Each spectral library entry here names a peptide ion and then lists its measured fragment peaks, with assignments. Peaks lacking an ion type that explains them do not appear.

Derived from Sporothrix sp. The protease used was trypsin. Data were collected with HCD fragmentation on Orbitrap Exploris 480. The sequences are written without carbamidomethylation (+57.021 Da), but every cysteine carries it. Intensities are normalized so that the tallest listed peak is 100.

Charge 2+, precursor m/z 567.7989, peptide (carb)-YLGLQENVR
	136.08 : 100 Y immonium
	158.09 : 13 y1-NH3
	175.12 : 40 y1
	179.08 : 38 a1
	207.08 : 29 b1
	645.33 : 36 y5
	815.44 : 50 y7
	928.52 : 14 y8
Reliability: fairly confident, 85%